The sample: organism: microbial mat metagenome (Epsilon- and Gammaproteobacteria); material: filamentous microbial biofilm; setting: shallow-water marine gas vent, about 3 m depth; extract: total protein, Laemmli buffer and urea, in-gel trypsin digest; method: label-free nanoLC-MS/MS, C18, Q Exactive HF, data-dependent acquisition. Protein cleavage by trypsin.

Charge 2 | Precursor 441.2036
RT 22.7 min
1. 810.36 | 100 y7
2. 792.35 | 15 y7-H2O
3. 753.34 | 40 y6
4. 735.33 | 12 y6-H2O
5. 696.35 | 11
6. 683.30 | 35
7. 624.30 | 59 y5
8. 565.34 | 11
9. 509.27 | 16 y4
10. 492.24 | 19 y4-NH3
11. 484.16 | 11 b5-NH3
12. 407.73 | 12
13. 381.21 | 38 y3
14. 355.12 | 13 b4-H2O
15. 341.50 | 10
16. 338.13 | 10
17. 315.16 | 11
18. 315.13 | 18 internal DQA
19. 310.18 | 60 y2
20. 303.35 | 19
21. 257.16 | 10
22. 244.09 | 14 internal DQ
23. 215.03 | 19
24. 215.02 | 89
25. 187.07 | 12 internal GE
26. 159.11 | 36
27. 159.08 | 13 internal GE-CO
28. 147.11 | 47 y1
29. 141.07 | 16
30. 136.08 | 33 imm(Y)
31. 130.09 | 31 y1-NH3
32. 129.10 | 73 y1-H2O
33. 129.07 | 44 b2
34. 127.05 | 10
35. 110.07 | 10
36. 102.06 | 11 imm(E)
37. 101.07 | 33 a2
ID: AGEDQAYK (confidence 99%)
Elemental formula: C37H56N10O15
Monoisotopic mass: 880.3927 Da
Stretches of unproven order: none